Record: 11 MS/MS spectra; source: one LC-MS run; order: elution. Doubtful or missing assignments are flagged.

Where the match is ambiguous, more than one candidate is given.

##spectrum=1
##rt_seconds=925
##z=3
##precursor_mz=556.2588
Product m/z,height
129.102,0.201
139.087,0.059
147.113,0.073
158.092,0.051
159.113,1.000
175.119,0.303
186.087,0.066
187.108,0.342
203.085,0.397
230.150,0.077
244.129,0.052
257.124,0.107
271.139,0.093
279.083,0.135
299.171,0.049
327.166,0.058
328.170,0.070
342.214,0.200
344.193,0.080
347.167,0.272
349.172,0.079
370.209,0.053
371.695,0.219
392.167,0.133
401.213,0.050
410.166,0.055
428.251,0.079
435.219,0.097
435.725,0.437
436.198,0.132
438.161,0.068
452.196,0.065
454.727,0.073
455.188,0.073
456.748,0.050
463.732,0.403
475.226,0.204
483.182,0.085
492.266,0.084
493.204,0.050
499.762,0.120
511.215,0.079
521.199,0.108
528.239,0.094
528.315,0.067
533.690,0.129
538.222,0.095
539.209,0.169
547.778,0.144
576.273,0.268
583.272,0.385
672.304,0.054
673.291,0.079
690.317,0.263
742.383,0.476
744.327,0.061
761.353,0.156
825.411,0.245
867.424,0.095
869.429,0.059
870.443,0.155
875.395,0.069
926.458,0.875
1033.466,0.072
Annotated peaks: 175.119 y1; 347.167 y3; 475.226 y4; 576.273 y5; 690.317 y6; 761.353 y7; 875.395 y8; 1033.466 y10; 279.083 b2; 392.167 b3; 158.092 y1-NH3; 672.304 y6-H2O; 673.291 y6-NH3; 744.327 y7-NH3; 328.170 b3-CH4SO; 257.124 int(ANA); 401.213 int(K[GG]SA)
Putative peptide: M[Oxidation]MIK[GG]SANANTQGDR 0.50 or MM[Oxidation]IK[GG]SANANTQGDR 0.50
The site of the modification is ambiguous.

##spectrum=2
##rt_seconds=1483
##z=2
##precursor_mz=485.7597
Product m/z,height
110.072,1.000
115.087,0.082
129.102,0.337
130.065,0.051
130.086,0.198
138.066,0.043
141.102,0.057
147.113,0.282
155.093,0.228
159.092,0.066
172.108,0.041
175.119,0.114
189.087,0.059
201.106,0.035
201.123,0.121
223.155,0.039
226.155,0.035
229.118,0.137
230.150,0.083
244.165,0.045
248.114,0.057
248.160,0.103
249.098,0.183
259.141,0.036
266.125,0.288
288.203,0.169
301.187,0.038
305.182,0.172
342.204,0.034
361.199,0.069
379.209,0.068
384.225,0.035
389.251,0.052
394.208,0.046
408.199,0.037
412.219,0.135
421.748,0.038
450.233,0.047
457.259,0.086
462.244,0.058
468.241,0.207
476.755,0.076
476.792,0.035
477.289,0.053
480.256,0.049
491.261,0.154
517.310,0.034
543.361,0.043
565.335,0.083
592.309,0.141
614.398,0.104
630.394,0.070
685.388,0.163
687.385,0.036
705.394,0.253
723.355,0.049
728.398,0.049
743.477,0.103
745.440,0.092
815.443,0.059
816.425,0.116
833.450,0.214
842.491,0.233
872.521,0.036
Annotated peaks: 147.113 y1; 248.160 y2; 305.182 y3; 491.261 y4; 592.309 y5; 705.394 y6; 833.450 y7; 266.125 b2; 379.209 b3; 480.256 b4; 723.355 b6; 129.102 y1-H2O; 130.086 y1-NH3; 230.150 y2-H2O; 687.385 y6-H2O; 815.443 y7-H2O; 816.425 y7-NH3; 248.114 b2-H2O; 249.098 b2-NH3; 361.199 b3-H2O; 462.244 b4-H2O; 476.755 p-H2O(2+); 110.072 immonium H; 159.092 immonium W
Putative peptide: HQITWGTK 0.99

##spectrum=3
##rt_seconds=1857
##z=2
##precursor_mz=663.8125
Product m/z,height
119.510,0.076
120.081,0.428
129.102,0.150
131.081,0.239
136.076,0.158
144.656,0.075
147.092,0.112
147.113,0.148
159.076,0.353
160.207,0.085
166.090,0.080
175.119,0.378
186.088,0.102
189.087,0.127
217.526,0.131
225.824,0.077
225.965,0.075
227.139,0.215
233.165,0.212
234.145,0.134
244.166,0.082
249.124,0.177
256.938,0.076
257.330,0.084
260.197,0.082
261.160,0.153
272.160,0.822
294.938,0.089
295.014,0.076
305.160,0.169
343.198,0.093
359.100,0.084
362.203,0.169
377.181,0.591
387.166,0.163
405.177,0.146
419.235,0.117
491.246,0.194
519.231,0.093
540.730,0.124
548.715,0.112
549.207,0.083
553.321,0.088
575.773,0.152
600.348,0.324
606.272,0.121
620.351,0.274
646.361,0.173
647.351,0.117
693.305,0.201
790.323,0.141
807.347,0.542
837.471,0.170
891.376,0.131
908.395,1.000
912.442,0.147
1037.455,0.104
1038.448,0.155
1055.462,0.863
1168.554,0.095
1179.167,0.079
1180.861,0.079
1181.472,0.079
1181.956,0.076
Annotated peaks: 147.113 y1; 234.145 y2; 362.203 y3; 491.246 y4; 606.272 y5; 693.305 y6; 807.347 y7; 908.395 y8; 1055.462 y9; 1168.554 y10; 159.076 b2; 272.160 b3; 129.102 y1-H2O; 790.323 y7-NH3; 891.376 y8-NH3; 1037.455 y9-H2O; 519.231 y9-H2O(2+); 575.773 y10-H2O(2+); 131.081 a2; 244.166 a3; 233.165 int(IF-CO); 249.124 int(FT); 261.160 int(IF); 120.081 immonium F
Putative peptide: SAIFTNSDEQSK 0.99

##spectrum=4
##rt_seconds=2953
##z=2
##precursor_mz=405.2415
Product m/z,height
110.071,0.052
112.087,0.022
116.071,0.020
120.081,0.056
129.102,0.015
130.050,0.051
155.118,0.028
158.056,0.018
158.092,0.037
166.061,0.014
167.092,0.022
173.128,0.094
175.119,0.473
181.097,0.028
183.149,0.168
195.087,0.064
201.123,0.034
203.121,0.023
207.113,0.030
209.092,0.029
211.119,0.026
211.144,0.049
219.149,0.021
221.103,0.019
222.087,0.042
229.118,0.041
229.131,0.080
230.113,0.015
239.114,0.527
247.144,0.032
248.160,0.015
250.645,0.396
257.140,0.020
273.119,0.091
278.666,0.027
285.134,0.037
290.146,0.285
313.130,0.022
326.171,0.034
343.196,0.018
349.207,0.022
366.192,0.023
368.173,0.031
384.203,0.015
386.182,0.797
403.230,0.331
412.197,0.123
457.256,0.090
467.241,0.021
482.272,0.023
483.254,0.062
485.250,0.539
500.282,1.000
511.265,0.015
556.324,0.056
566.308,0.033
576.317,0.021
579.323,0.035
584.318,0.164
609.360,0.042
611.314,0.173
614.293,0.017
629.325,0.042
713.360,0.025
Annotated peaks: 248.160 y2; 349.207 y3; 609.360 y5; 201.123 b2; 129.102 y1-H2O; 173.128 a2; 120.081 immonium F
Putative peptide: SIFLTTK 0.80 or none of these 0.20
Likely also present: THFVVEPIDR, 3+, precursor 404.88. Ions: 175.119 y1; 239.114 b2; 290.146 y2; 386.182 b3; 403.230 y3; 485.250 b4; 500.282 y4; 584.318 b5; 629.325 y5; 713.360 b6

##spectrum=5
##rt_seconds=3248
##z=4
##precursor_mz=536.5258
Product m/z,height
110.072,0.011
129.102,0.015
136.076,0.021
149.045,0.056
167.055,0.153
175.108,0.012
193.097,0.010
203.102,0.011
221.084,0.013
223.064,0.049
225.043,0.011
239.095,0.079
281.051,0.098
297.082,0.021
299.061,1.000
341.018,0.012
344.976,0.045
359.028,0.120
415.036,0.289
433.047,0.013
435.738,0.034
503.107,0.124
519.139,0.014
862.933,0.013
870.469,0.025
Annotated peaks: 862.933 y14(2+); 129.102 a2; 110.072 immonium H; 136.076 immonium Y
Putative peptide: VGYVAQHAFHHLEQHLEK 0.60 or none of these 0.40

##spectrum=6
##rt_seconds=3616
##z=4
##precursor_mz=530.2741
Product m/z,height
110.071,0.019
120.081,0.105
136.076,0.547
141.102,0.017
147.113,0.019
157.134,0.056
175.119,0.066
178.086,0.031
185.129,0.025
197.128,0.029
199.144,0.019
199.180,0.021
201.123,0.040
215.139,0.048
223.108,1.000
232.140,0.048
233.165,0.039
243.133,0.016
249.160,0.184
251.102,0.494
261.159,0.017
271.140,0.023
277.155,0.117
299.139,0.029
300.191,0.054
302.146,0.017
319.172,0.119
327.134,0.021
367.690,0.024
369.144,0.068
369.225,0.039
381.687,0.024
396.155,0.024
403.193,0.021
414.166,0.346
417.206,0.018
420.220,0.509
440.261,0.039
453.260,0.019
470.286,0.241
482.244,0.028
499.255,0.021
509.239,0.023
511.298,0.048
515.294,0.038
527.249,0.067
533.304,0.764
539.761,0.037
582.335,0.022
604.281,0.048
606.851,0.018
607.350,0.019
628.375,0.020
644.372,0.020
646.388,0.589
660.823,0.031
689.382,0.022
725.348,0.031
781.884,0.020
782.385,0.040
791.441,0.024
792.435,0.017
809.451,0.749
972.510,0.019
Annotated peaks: 175.119 y1; 482.244 y8(2+); 539.761 y9(2+); 604.281 y10(2+); 403.193 y10(3+); 660.823 y11(2+); 725.348 y12(2+); 781.884 y13(2+); 185.129 b2; 157.134 a2
Putative peptide: ALEK[GG]LEIEDTSSDELRR 0.90
Likely also present: SYYLLTSGR, 2+, precursor 530.28. Ions: 232.140 y2; 251.102 b2; 319.172 y3; 414.166 b3; 420.220 y4; 527.249 b4; 533.304 y5; 646.388 y6; 809.451 y7; 972.510 y8

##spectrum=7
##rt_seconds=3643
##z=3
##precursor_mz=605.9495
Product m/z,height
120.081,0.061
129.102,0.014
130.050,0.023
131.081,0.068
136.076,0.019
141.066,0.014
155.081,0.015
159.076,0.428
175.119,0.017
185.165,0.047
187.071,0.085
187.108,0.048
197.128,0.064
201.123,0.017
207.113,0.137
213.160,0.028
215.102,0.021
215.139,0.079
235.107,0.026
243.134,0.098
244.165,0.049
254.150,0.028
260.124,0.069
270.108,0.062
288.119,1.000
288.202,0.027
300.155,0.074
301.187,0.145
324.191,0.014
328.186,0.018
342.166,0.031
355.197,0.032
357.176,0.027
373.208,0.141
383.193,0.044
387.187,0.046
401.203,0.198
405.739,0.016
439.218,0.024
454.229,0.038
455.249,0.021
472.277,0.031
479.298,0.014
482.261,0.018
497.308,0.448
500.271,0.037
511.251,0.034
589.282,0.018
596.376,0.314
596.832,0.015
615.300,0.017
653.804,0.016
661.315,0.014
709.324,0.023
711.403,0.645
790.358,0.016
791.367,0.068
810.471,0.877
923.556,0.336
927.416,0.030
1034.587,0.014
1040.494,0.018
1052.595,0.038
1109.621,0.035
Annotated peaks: 175.119 y1; 288.202 y2; 661.315 y5; 790.358 y6; 927.416 y7; 1040.494 y8; 589.282 y9(2+); 653.804 y10(2+); 791.367 y12(2+); 235.107 b2; 709.324 y11-NH3(2+); 207.113 a2; 120.081 immonium F
Putative peptide: SFFQEHLHEDEEIR 0.90
Likely also present: TGEIVDVPVGPK, 2+, precursor 605.84. Ions: 159.076 b2; 244.165 y2; 288.119 b3; 301.187 y3; 401.203 b4; 497.308 y5; 500.271 b5; 596.376 y6; 615.300 b6; 711.403 y7; 810.471 y8; 923.556 y9; 1052.595 y10; 1109.621 y11

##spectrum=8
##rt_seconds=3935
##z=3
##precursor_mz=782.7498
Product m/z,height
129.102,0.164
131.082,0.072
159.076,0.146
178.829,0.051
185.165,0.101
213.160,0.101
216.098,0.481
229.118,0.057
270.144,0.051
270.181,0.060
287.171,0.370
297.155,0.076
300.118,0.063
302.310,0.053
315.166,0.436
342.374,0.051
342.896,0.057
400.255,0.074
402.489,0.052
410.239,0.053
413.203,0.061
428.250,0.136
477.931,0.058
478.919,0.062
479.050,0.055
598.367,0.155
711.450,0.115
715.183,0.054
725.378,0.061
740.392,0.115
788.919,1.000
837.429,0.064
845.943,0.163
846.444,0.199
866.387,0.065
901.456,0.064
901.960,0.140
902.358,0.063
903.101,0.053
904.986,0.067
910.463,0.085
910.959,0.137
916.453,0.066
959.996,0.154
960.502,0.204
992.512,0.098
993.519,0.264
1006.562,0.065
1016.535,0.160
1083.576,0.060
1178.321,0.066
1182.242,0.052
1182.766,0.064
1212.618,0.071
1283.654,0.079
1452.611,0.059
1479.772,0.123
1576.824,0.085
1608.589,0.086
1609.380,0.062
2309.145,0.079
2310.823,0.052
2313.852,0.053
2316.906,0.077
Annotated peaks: 598.367 y5; 711.450 y6; 1083.576 y9; 1212.618 y10; 1283.654 y11; 1479.772 y13; 740.392 y13(2+); 1576.824 y14; 788.919 y14(2+); 845.943 y15(2+); 910.463 y16(2+); 959.996 y17(2+); 1016.535 y18(2+); 159.076 b2; 216.098 b3; 315.166 b4; 428.250 b5; 129.102 y1-H2O; 837.429 y15-NH3(2+); 901.456 y16-H2O(2+); 297.155 b4-H2O; 410.239 b5-H2O; 992.512 b19-H2O(2+); 131.082 a2; 287.171 a4; 400.255 a5; 185.165 int(VI-CO); 213.160 int(VI); 229.118 int(VE); 270.181 int(GVI); 846.444 y15(2+) 13C; 910.959 y16(2+) 13C; 960.502 y17(2+) 13C
Putative peptide: SAGVIVENPPVAEQEDLPRPTK 0.99

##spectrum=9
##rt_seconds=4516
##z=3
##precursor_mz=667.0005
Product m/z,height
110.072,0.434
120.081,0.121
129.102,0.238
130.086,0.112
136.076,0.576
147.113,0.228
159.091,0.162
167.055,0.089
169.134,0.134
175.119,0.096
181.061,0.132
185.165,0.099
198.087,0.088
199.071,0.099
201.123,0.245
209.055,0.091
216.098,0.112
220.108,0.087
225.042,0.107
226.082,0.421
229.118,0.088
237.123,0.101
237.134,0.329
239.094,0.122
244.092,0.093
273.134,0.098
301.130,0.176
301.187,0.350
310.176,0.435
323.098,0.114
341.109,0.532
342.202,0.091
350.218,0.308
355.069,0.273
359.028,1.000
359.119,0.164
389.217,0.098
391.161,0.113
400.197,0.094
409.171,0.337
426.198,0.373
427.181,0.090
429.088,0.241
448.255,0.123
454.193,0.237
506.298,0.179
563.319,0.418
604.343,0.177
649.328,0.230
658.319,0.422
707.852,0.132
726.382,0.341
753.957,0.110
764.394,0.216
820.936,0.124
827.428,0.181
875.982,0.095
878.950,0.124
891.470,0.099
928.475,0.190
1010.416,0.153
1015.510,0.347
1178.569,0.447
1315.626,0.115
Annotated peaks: 147.113 y1; 310.176 y2; 506.298 y4; 563.319 y5; 726.382 y6; 827.428 y7; 928.475 y8; 1015.510 y9; 1178.569 y10; 1315.626 y11; 658.319 y11(2+); 707.852 y12(2+); 764.394 y13(2+); 820.936 y14(2+); 244.092 b2; 359.119 b3; 129.102 y1-H2O; 130.086 y1-NH3; 226.082 b2-H2O; 341.109 b3-H2O; 454.193 b4-H2O; 216.098 a2; 201.123 int(DI-CO); 229.118 int(DI); 237.134 int(VH); 273.134 int(HY-CO); 301.130 int(HY); 342.202 int(DII); 350.218 int(IVH); 400.197 int(VHY); 110.072 immonium H; 136.076 immonium Y
Putative peptide: ENDIIVHYSTTYGPVYK 0.99

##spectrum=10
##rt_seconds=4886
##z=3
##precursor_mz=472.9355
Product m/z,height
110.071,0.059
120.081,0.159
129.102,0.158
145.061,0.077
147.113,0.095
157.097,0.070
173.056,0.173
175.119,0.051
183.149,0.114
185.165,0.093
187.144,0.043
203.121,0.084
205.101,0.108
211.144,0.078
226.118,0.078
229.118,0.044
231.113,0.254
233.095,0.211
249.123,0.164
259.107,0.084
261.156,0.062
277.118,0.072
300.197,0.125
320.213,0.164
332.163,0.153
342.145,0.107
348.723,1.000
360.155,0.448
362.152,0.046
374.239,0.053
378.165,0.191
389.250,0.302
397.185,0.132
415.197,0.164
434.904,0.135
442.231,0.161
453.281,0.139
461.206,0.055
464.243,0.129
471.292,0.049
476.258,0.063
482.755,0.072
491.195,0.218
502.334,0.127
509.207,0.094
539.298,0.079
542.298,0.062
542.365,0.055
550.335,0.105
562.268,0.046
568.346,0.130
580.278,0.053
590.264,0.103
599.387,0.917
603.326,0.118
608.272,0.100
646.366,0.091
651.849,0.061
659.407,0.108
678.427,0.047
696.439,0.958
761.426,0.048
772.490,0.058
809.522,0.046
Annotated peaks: 147.113 y1; 389.250 y2; 502.334 y3; 599.387 y4; 300.197 y4(2+); 696.439 y5; 348.723 y5(2+); 809.522 y6; 277.118 b2; 378.165 b3; 509.207 b4; 608.272 b5; 129.102 y1-H2O; 259.107 b2-H2O; 360.155 b3-H2O; 491.195 b4-H2O; 590.264 b5-H2O; 249.123 a2; 580.278 a5; 183.149 int(LP-CO); 205.101 int(TM-CO); 211.144 int(LP); 233.095 int(TM); 332.163 int(TMV); 453.281 int(PLK[GG]); 550.335 int(PPLK[GG]); 120.081 immonium F
Putative peptide: EFTMVLPPLK[GG]K 0.95

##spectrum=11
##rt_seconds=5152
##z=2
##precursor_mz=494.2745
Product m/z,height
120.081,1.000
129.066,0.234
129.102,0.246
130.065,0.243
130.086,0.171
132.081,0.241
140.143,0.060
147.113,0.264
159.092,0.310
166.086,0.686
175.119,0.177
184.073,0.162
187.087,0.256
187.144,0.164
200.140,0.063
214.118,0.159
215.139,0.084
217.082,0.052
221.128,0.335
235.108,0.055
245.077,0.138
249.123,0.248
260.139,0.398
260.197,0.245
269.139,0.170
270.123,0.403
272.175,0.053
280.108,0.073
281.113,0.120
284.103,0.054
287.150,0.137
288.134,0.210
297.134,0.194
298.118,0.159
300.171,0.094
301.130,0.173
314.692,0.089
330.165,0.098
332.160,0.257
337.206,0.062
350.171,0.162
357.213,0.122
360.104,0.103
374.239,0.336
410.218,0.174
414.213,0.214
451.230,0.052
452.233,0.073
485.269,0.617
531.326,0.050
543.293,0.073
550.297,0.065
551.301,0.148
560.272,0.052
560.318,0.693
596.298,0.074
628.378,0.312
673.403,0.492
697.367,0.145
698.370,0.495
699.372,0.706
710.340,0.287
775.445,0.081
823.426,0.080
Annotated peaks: 147.113 y1; 260.197 y2; 374.239 y3; 560.318 y4; 673.403 y5; 337.206 y5(2+); 129.102 y1-H2O; 130.086 y1-NH3; 357.213 y3-NH3; 543.293 y4-NH3; 297.134 b2-H2O; 298.118 b2-NH3; 410.218 b3-H2O; 596.298 b4-H2O; 710.340 b5-H2O; 823.426 b6-H2O; 287.150 a2; 485.269 p-H2O(2+); 414.213 int(LWN); 159.092 immonium W
Putative peptide: QWLWNLK 0.99

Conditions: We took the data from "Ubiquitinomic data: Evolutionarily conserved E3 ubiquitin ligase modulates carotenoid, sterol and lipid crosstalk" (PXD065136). The analysed material came from Phaffia rhodozyma. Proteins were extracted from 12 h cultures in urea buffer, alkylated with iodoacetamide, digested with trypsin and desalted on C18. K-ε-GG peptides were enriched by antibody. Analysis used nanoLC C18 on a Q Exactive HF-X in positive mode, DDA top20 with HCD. Recorded for this sample: strain: CBS 6938; genotype: wild type; material: cells; time: 12 h culture; extract: K-ε-GG ubiquitin remnant peptide enrichment. The peptides come from proteins digested with trypsin. The peptide ions were fragmented by HCD; the mass spectrometer was Q Exactive HF-X.